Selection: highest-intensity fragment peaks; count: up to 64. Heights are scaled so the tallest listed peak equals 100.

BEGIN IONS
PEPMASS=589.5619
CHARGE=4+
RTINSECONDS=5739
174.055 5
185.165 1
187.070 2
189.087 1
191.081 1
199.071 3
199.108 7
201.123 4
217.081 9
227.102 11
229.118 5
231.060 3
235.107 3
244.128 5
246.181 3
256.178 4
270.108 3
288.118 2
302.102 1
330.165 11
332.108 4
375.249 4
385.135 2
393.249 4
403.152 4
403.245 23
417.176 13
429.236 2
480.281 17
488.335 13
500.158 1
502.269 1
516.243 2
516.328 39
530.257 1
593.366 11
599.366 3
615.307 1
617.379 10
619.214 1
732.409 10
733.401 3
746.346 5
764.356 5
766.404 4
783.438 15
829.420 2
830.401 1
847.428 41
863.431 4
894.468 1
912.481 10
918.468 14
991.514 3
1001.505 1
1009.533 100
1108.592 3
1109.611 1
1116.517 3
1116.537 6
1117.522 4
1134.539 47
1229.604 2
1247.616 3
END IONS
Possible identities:
  RVFITDDATDLVPEW[Trp->Kynurenin]LSFVK (confidence 90%)
Modifications: oxidation to kynurenine on W15 | Calculated monoisotopic mass: 2354.2158 Da | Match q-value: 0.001 | From protein: Histidine kinase/HSP90-like ATPase domain-containing protein (SMACR_04445, A0A8S8ZWW4) | Protein's organism: Sordaria macrospora | Residues whose order the peaks leave open: R1-V2, T9-D10, V19-K20
Labelled peaks: 187.070 = internal DA, 189.087 = internal TD-CO, 199.071 = internal TD-H2O, 199.108 = internal PE-CO, 201.123 = internal LS, 217.081 = internal TD, 227.102 = internal PE, 229.118 = internal DL, 231.060 = internal DD, 235.107 = internal SF, 246.181 = y2+, 256.178 = b2+, 270.108 = internal DAT-H2O, 288.118 = internal DAT, 330.165 = internal ITD, 332.108 = internal TDD, 375.249 = a3+, 393.249 = y3+, 403.245 = b3+, 417.176 = internal PEW[Trp->Kynurenin], 429.236 = internal TDLV, 480.281 = y4+, 488.335 = a4+, 516.243 = internal VPEW[Trp->Kynurenin], 516.328 = b4+, 530.257 = internal PEW[Trp->Kynurenin]L, 593.366 = y5+, 599.366 = b5-H2O+, 615.307 = b11-H2O++, 617.379 = b5+, 732.409 = b6+, 764.356 = internal PEW[Trp->Kynurenin]LSF, 783.438 = y6+, 829.420 = b7-H2O+, 830.401 = b7-NH3+, 847.428 = b7+, 894.468 = y7-H2O+, 912.481 = y7+, 918.468 = b8+, 991.514 = y8-H2O+, 1001.505 = b9-H2O+, 1009.533 = y8+, 1108.592 = y9+, 1116.537 = b10-H2O+, 1117.522 = b10-NH3+, 1134.539 = b10+, 1229.604 = b11-H2O+, 1247.616 = b11+

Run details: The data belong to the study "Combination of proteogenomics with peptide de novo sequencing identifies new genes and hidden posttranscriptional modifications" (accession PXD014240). The specimen is from Sordaria macrospora. The sample: strain: R19027 (wild type); genotype: wild type; genome: PRJNA391581; material: mycelium; time: 7 days; medium: BMM liquid medium; method: trypsin digestion, pH 8. For digestion, trypsin was used.